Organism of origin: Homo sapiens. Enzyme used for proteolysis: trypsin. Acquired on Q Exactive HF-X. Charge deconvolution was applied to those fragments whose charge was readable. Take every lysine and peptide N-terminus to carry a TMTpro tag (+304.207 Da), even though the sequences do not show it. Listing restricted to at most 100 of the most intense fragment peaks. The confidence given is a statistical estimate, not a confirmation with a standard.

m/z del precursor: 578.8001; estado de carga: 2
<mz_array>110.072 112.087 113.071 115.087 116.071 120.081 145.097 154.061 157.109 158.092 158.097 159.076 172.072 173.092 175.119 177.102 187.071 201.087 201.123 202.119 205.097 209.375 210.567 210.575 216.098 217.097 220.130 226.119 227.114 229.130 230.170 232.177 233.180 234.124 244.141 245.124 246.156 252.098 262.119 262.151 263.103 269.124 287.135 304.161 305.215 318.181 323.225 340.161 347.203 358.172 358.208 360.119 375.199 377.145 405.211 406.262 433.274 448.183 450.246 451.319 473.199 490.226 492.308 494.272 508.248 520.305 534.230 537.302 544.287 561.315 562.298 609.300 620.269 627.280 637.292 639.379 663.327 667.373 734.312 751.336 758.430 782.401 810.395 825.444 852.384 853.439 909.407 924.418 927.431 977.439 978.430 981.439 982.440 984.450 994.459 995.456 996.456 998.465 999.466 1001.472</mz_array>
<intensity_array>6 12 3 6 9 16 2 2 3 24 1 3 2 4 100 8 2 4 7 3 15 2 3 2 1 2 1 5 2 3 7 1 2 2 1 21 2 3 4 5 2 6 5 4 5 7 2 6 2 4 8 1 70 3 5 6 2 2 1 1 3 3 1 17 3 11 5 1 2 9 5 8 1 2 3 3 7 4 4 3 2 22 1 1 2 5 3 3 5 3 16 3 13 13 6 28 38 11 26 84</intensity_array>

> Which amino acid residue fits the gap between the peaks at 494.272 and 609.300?
gap=115.028; residue=aspartate (D); residue mass=115.027

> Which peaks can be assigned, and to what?
175.119: y(1), 158.092: y(1)-NH3, 782.401: a(4), 494.272: y(4), 120.081: Imm-F, 112.087: Imm-R-NH3, 520.305: a(2), 609.300: y(5), 663.327: b(3), 305.215: intact tag, 229.130: y(2)-NH3, 157.109: y(1)-H2O, 246.156: y(2), 433.274: b(1), 347.203: y(3), 810.395: b(4)

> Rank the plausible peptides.
* QDDFTAR (98%)

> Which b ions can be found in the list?
b1, b3 and b4.

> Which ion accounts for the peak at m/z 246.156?
m/z 246.156 = y(2); the last 2 residues (AR), charge 1+.

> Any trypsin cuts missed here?
Zero.

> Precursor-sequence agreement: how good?
+1.0 ppm, based on a calculated m/z of 578.7995.